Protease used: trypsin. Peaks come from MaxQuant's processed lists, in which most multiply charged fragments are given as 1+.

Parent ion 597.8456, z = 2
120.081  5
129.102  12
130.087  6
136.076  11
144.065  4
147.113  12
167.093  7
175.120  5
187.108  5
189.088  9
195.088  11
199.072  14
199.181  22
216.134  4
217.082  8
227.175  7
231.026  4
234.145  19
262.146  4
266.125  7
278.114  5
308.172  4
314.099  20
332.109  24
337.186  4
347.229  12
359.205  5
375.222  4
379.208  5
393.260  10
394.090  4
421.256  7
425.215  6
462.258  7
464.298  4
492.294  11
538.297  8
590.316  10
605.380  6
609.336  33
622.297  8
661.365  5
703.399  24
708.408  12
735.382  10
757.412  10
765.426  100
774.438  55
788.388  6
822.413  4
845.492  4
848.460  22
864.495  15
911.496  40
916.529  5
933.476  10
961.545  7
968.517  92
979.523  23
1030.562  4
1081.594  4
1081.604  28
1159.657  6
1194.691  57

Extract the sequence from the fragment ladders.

Precursor record: m/z 597.8456 | charge 2+ | neutral mass 1193.677 Da.

y series read C-terminus first; origin at water plus a proton (19.018):
y1 147.113: +128.095 = K
y2 234.145: +87.032 = S
y3 347.229: +113.084 = L/I
y4 462.258: +115.029 = D
y5 590.316: +128.058 = Q
y6 703.399: +113.083 = L/I
y7 774.438: +71.039 = A
y8 911.496: +137.058 = H
y9 968.517: +57.021 = G
y10 1081.604: +113.087 = L/I
From the final y ion to the full peptide (MH+): 113.08 = L/I

From the N-terminus, the b series, with one proton (1.007) as its origin:
b2 227.175: +226.168 = possibly L/I + L/I
b4 421.256: +194.081 = a gap that could be G + H
b5 492.294: +71.038 = A
b6 605.380: +113.086 = L/I
b8 848.460: +243.080 = a gap that could be D + Q, or E + N
b9 961.545: +113.085 = L/I
Step from the last b ion to MH+ less water: 215.13 = a gap that could be K + S

The match is the peptide LLGHALQDLSK. Its calculated mass is 1193.677 Da. Telling L from I takes more than these masses.

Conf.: 0.99
Marked peaks:
  129.102 y1-H2O+
  130.087 y1-NH3+
  147.113 y1+
  167.093 int(GH-CO)
  195.088 int(GH)
  199.181 a2+
  216.134 y2-H2O+
  227.175 b2+
  234.145 y2+
  266.125 int(GHA)
  308.172 int(LGH)
  347.229 y3+
  379.208 y7-NH3++
  393.260 a4+
  421.256 b4+
  462.258 y4+
  464.298 a5+
  492.294 b5+
  590.316 y5+
  605.380 b6+
  703.399 y6+
  757.412 y7-NH3+
  774.438 y7+
  848.460 b8+
  911.496 y8+
  961.545 b9+
  968.517 y9+
  1030.562 b10-H2O+
  1081.604 y10+
  1194.691 precursor+